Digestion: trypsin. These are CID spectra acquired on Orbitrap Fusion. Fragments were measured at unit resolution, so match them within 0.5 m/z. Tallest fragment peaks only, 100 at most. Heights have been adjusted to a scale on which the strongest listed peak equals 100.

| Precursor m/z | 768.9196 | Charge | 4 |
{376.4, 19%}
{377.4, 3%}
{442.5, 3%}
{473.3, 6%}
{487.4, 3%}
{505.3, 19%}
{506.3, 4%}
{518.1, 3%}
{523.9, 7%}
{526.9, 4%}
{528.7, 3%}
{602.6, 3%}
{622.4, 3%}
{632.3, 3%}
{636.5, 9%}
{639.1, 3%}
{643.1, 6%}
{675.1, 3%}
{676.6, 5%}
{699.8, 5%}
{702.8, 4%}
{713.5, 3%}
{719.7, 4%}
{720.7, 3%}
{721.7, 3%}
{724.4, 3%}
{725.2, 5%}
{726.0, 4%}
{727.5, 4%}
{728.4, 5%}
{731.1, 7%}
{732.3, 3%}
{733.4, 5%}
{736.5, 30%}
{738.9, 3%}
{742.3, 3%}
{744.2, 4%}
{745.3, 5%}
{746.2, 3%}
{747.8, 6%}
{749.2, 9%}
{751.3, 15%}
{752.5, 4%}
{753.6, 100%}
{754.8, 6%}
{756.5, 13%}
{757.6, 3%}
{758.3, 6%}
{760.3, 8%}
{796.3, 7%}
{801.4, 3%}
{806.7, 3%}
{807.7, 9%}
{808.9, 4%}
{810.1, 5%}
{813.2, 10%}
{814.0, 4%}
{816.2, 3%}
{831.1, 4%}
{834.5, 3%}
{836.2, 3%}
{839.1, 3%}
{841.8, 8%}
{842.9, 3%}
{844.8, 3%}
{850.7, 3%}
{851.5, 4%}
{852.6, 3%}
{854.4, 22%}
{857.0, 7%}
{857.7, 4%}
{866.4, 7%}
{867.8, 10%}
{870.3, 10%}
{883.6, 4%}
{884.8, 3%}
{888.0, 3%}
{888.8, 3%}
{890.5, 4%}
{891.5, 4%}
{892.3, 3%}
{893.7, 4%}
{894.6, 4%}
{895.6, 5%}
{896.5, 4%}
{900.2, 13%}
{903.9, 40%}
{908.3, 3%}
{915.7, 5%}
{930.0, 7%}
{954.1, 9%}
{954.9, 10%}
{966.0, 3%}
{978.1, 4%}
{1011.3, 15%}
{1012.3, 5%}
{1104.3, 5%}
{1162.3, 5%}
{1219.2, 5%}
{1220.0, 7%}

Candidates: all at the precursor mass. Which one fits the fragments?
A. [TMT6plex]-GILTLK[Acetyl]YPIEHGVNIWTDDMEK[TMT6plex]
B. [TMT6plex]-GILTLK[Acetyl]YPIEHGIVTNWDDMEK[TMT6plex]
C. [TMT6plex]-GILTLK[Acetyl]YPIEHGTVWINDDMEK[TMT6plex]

B
The number of matched b and y ions is 20 for A, 22 for B and 17 for C.

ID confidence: secure, 99%
Identified fragments: 376.4 = y1, 377.4 = y1 iso1, 505.3 = y2, 506.3 = y2 iso1, 727.5 = b5, 736.5 = b17^3, 751.3 = y4, 813.2 = b19^3, 854.4 = b13^2 or y19^3, 866.4 = y5, 900.2 = b21^3, 903.9 = b14^2, 954.1 = b15^2, 1011.3 = b16^2